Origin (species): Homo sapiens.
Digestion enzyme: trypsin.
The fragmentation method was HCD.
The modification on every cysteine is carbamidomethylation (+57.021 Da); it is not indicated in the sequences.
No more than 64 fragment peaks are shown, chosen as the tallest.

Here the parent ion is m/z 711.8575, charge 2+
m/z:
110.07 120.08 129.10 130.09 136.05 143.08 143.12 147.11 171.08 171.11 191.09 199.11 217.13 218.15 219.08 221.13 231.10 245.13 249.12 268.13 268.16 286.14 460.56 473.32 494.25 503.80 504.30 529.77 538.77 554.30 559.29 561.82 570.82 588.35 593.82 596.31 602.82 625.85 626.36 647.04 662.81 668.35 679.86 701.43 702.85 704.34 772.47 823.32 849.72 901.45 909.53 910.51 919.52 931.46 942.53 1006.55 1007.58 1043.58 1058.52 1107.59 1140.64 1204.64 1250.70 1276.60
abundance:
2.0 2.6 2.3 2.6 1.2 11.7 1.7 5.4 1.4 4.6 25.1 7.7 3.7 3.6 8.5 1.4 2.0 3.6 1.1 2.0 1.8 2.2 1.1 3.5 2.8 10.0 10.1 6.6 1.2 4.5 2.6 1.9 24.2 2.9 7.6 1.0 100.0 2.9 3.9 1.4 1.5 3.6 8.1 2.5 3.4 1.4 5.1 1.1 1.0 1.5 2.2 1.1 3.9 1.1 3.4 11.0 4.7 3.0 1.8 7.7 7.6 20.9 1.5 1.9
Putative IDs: {"SMPTSM[+15.9949]ALDRVAK": "99%"}
Elemental formula: C58H103N17O20S2
Error: -0.2 ppm
Share of listed intensity explained: 75%
Bond coverage: 11 of 12
Species: Homo sapiens
Assigned peaks:
147.11 → y1
218.15 → y2
473.32 → y4
588.35 → y5
701.43 → y6
772.47 → y7
919.52 → y8
1006.55 → y9
1107.59 → y10
554.30 → y10^2
1204.64 → y11
602.82 → y11^2
668.35 → y12^2
219.08 → b2
1276.60 → b12
129.10 → y1-H2O
130.09 → y1-NH3
942.53 → y9-CH4SO
1043.58 → y10-CH4SO
1140.64 → y11-CH4SO
570.82 → y11-CH4SO^2
593.82 → y11-H2O^2
191.09 → a2
679.86 → precursor-CH4SO^2
702.85 → precursor-H2O^2
143.12 → internal-VA-CO
171.11 → internal-VA
199.11 → internal-PT
268.13 → internal-PTS-H2O
286.14 → internal-PTS